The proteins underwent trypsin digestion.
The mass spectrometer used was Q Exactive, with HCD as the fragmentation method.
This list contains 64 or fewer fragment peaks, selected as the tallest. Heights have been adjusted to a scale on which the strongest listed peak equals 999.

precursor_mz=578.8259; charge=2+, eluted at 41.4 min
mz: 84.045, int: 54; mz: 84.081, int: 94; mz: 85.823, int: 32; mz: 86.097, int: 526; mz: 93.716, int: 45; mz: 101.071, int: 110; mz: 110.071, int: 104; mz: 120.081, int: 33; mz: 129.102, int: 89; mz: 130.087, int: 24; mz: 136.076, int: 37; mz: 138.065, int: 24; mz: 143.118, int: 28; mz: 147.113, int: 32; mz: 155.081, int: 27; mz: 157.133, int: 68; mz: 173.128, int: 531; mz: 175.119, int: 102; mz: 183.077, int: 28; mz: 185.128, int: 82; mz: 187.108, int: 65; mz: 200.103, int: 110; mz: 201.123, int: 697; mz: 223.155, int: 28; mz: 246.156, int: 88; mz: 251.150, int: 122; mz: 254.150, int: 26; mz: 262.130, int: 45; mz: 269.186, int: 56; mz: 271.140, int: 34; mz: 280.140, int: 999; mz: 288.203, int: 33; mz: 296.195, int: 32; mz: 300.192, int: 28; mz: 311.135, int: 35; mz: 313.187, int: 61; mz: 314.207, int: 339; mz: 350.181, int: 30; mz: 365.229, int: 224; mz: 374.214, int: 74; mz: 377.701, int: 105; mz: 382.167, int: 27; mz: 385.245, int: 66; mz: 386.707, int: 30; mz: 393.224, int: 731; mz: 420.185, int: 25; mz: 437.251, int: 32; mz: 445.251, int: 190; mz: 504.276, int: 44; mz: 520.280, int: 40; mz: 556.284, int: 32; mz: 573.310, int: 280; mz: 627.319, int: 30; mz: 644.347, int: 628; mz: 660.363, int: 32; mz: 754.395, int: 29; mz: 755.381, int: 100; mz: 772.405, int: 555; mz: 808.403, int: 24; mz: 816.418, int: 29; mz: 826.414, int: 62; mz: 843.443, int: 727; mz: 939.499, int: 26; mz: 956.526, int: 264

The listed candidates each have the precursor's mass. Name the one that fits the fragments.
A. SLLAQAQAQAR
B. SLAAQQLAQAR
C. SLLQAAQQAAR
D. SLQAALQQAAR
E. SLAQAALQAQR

Candidate A, SLLAQAQAQAR. Looking at matched b and y ions, we get 13 for A, 6 for B, 9 for C, 6 for D and 4 for E.

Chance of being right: 0.99
Peak identities:
Q-NH3 immonium: 84.045
L/I immonium: 86.097
Q immonium: 101.071
int. LA-CO: 157.133
a2: 173.128
y1: 175.119
int. LA: 185.128
int. AQ: 200.103
b2: 201.123
y2: 246.156
int. AQA: 271.140
b3-H2O: 296.195
int. LAQ: 313.187
b3: 314.207
y3: 374.214
b4: 385.245
y7++: 386.707
y4: 445.251
y5-NH3: 556.284
y5: 573.310
y6-NH3: 627.319
y6: 644.347
y7-NH3: 755.381
y7: 772.405
y8-NH3: 826.414
y8: 843.443
y9-NH3: 939.499
y9: 956.526